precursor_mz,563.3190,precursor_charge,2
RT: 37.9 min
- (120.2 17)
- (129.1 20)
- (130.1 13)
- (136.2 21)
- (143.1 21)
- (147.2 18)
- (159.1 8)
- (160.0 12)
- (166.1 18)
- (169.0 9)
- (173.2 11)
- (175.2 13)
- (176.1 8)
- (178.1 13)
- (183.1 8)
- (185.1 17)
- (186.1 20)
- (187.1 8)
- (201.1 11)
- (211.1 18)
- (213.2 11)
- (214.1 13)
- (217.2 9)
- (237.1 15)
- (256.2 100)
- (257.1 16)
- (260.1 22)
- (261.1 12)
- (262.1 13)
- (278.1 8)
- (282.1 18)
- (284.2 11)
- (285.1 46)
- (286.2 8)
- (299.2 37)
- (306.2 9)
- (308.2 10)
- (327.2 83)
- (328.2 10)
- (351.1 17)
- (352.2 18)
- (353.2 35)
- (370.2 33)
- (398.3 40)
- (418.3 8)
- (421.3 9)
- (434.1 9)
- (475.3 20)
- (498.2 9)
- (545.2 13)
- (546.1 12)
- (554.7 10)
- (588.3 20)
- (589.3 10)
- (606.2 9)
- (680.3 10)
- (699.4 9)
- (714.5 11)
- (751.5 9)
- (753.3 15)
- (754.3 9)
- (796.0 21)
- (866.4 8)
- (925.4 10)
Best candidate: QGKYEFILK, probability 0.65 or GLKAFYDAIK, probability 0.15
More than one sequence is compatible with the scan.
Measured neutral mass: 1124.623 Da
Labelled peaks under the best match: 260.1 (y2) | 136.2 (immonium Y) | 129.1 (y1-H2O) | 588.3 (b5-H2O) | 186.1 (b2) | 147.2 (y1) | 120.2 (immonium F) | 753.3 (b6) | 589.3 (b5-H2O 13C) | 169.0 (b2-NH3) | 754.3 (b6 13C) | 606.2 (b5) | 866.4 (b7)

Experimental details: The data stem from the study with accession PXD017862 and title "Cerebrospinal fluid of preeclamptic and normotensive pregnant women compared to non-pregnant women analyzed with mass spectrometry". The sample derives from Homo sapiens. Experimental condition: material: cerebrospinal fluid; clinical group: non-pregnant. The protease here was trypsin. Spectra from Orbitrap Fusion Lumos, fragmentation method HCD. Expect fragment mass errors of up to 0.5 m/z.